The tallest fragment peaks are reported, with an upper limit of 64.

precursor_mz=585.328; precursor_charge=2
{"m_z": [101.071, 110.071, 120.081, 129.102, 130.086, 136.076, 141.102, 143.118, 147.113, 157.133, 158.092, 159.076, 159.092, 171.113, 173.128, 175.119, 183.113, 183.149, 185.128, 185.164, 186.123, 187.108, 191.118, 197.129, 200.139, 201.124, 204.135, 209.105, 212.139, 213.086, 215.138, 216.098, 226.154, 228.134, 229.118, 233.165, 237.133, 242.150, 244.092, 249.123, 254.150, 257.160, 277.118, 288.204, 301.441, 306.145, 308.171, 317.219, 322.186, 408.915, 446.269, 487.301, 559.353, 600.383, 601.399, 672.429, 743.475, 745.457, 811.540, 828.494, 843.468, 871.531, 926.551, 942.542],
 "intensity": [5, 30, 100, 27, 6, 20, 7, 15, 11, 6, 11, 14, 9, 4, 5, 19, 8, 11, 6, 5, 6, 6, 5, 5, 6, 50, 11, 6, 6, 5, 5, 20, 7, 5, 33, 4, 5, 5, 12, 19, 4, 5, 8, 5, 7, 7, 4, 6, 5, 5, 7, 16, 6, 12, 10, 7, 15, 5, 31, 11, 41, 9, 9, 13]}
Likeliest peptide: D(cam)ADPILISLR
Certainty: very low
Also possible: (cam)-DADPILISLR - very low
Interpreted peaks, taking the likeliest candidate: 175.119 = y1; 288.204 = y2; 601.399 = y5; 811.540 = y7; 926.551 = y8; 244.092 = b2; 158.092 = y1-NH3; 216.098 = a2

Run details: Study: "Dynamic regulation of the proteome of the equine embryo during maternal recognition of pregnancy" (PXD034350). Source species: Equus caballus. Recorded for this sample: material: embryo (conceptus). Protease: trypsin. Fragmentation was carried out by HCD, with Q Exactive HF as the instrument.